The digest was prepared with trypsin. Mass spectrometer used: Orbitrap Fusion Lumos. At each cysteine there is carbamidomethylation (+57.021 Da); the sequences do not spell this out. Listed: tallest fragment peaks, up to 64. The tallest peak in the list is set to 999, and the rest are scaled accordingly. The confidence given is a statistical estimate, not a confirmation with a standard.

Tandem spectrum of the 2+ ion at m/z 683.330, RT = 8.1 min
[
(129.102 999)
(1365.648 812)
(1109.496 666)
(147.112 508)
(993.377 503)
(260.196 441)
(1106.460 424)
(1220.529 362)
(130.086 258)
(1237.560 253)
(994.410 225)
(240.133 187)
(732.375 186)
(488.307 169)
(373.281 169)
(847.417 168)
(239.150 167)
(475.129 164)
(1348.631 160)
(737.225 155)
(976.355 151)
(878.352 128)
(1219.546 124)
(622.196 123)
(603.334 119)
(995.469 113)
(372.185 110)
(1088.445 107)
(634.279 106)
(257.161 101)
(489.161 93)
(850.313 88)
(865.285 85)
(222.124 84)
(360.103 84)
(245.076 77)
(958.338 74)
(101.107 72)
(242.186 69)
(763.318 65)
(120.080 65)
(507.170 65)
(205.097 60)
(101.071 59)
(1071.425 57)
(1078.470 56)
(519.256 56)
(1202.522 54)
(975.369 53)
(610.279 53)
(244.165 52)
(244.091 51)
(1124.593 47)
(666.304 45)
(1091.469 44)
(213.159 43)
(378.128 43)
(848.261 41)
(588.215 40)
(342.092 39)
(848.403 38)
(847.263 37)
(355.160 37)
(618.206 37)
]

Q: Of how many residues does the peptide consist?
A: It contains 11 residues.

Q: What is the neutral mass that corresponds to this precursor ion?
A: The value is 1364.645 Da, the product of (m/z − 1.00728) and 2.

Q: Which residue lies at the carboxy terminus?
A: K (lysine).

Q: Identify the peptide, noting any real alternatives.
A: KQDFDEDDILK (high)

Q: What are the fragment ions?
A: 101.07 (immonium Q), 101.11 (a1+), 120.08 (immonium F), 129.10 (y1-H2O+), 130.09 (y1-NH3+), 147.11 (y1+), 239.15 (b2-H2O+), 240.13 (b2-NH3+), 242.19 (y2-H2O+), 244.09 (int(QD)), 245.08 (int(DE)), 257.16 (b2+), 260.20 (y2+), 342.09 (int(DED-H2O)), 355.16 (b3-NH3+), 360.10 (int(DED)), 372.19 (b3+), 373.28 (y3+), 378.13 (int(DFD)), 475.13 (int(DEDD)), 488.31 (y4+), 507.17 (int(DFDE)), 519.26 (b4+), 603.33 (y5+), 610.28 (b10++), 634.28 (b5+), 732.38 (y6+), 763.32 (b6+), 878.35 (b7+), 975.37 (b8-H2O+), 976.36 (b8-NH3+), 993.38 (b8+), 1078.47 (a9+), 1088.45 (b9-H2O+), 1106.46 (b9+), 1109.50 (y9+), 1202.52 (b10-NH3+), 1219.55 (b10+), 1220.53 (y10-NH3+), 1237.56 (y10+), 1365.65 (prec+)

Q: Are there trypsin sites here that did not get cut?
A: The sequence shows 1: after K1.

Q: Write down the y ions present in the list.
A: y1, y2, y3, y4, y5, y6, y9 and y10.

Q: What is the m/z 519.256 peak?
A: The signal at m/z 519.256 corresponds to b4+, namely the first 4 residues (KQDF), charge 1+.

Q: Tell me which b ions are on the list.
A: b2, b3, b4, b5, b6, b7, b8, b9 and b10.